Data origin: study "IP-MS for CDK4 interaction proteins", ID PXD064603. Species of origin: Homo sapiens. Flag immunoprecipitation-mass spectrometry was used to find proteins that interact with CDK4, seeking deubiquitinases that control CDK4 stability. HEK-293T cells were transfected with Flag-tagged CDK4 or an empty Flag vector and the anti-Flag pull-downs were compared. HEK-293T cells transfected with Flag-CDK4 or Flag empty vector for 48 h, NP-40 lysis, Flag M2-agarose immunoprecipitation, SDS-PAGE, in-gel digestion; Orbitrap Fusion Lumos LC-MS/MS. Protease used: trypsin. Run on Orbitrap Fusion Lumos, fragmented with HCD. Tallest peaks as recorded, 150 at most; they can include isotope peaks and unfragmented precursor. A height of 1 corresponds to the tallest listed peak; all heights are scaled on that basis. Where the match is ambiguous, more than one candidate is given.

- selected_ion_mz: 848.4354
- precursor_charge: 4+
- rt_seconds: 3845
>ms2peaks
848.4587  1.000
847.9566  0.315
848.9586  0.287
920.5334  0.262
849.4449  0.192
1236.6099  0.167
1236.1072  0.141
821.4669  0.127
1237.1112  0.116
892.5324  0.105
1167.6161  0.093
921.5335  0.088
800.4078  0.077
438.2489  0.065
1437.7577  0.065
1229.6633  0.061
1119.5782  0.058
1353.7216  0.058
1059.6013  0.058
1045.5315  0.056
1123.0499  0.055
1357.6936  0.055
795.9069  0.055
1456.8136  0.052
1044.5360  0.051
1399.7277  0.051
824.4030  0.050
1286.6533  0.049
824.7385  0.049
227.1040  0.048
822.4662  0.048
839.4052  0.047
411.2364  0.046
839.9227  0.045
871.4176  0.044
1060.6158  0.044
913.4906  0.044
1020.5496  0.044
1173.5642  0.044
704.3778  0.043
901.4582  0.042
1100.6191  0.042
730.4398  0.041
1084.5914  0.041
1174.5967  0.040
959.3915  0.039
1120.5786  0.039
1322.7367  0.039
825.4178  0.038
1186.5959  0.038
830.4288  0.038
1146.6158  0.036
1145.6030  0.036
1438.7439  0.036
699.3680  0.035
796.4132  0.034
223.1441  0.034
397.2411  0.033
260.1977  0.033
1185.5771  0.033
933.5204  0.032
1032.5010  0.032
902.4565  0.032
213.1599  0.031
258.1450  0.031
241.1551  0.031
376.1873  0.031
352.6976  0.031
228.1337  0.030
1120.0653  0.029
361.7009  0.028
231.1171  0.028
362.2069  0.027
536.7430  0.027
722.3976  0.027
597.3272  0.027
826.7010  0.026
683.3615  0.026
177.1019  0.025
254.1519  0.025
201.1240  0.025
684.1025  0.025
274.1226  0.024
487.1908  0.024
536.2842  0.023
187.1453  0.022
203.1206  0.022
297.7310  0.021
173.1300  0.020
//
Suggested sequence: GPRPVQSVVPEMEESGAQLLLEMLTFNPH(cam)K
Confidence in the match: about even, 40%
Next best: another sequence or form (about even, 60%)
Neutral mass: 3389.712 Da
Explained peaks: 438.2489 -> y3, 699.3680 -> y5, 800.4078 -> y6, 913.4906 -> y7, 1044.5360 -> y8, 1173.5642 -> y9, 1286.6533 -> y10, 1399.7277 -> y11, 1123.0499 -> y19++, 1236.1072 -> y21++, 824.4030 -> y21+++, 254.1519 -> b5++, 722.3976 -> b7, 361.7009 -> b7++, 821.4669 -> b8, 411.2364 -> b8++, 920.5334 -> b9, 1146.6158 -> b11, 704.3778 -> b7-H2O, 352.6976 -> b7-H2O++, 892.5324 -> a9, 362.2069 -> internal LTF, 822.4662 -> b8 iso1, 824.7385 -> y21+++ iso1, 921.5335 -> b9 iso1, 1045.5315 -> y8 iso1, 1236.6099 -> y21++ iso1, 1237.1112 -> y21++ iso2